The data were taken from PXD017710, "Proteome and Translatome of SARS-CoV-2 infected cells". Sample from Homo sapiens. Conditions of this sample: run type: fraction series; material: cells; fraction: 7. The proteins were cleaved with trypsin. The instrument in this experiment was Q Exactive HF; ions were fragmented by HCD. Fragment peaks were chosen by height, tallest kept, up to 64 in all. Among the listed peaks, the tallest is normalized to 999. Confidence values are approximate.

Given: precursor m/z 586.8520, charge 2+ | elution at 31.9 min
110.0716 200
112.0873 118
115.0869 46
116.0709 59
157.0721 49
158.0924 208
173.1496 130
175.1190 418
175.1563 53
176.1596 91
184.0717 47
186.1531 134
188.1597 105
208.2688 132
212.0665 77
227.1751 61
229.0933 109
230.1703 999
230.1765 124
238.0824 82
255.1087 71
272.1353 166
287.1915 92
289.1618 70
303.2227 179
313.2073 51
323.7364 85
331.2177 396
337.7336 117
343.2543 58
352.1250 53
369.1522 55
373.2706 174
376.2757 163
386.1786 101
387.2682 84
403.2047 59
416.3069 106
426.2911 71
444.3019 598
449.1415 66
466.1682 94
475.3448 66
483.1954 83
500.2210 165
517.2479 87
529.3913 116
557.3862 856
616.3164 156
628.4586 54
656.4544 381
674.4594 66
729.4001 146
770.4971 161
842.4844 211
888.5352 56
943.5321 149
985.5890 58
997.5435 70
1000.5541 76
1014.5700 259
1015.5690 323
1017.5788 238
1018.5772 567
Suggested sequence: (+229.16)-TLLVNNNR [99%]
Molecular formula: C47[13C]4H90N15[15N]O15
Calculated mass: 1171.6876 Da
Precursor error: +1.6 ppm
Explained intensity: 57%
Bonds covered: 7 of 7
Source protein: U2 small nuclear ribonucleoprotein A' (SNRPA1, P09661)
Residues: 68-75
Measured neutral mass: 1171.689 Da
Peak assignments:
* 230.1703 = whole tag
* 557.3862 = b3
* 444.3019 = b2
* 175.1190 = y1
* 331.2177 = b1
* 656.4544 = b4
* 842.4844 = y7
* 158.0924 = y1-NH3
* 303.2227 = a1
* 272.1353 = y2-NH3
* 500.2210 = y4-NH3
* 770.4971 = b5
* 616.3164 = y5
* 729.4001 = y6
* 112.0873 = immonium R-NH3
* 529.3913 = a3
* 229.0933 = internal NN
* 416.3069 = a2
* 386.1786 = y3-NH3
* 517.2479 = y4
* 426.2911 = b2-H2O
* 289.1618 = y2
* 227.1751 = internal LL
* 403.2047 = y3
* 628.4586 = a4